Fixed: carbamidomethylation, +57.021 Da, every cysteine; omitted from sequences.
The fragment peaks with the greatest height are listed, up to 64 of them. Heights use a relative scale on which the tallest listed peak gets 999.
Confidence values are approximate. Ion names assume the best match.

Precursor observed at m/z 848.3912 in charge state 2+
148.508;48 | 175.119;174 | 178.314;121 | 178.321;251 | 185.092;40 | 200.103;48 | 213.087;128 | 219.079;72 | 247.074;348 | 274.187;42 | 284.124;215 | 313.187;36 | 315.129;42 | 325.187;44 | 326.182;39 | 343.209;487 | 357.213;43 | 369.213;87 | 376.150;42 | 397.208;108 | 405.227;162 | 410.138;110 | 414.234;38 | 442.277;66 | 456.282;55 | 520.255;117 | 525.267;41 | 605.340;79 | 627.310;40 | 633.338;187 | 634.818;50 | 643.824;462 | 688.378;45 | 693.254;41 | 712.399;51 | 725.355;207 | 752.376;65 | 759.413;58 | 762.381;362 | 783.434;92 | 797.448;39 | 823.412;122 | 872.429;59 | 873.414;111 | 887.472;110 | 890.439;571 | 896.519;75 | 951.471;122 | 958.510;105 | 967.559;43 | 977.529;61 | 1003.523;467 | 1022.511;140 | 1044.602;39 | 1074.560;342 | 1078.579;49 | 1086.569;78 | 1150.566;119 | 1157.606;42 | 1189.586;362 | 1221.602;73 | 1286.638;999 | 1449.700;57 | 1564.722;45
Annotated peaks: {"y1": 175.119, "y2": 274.187, "y3": 405.227, "y4": 520.255, "y5": 633.338, "y6": 762.381, "y7": 890.439, "y8": 1003.523, "y9": 1074.560, "y10": 1189.586, "y11": 1286.638, "y11(2+)": 643.824, "y12": 1449.700, "y12(2+)": 725.355, "y13": 1564.722, "b2": 247.074, "b3": 410.138, "b6": 693.254, "y7-H2O": 872.429, "y7-NH3": 873.414, "y11-H2O(2+)": 634.818, "a2": 219.079, "int. PD-CO": 185.092, "int. PD": 213.087, "int. PDA": 284.124, "int. ALQ": 313.187, "int. DYP": 376.150, "int. PDAL": 397.208, "int. PDALQ": 525.267}
ID: MDYPDALQELDMVR
Est. probability: 0.99
Formula: C72H114N18O25S2
Calculated monoisotopic mass: 1694.7644 Da
Error: +2.0 ppm
Backbone bonds with an ion: 13 of 13
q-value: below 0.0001

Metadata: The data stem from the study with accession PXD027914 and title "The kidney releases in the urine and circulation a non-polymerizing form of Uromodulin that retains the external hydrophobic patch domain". Conditions of this sample: organism: Homo sapiens; method: Orbitrap Fusion Lumos, trypsin digest, EThcD. The digest was prepared with trypsin. MS2 fragmentation method: HCD.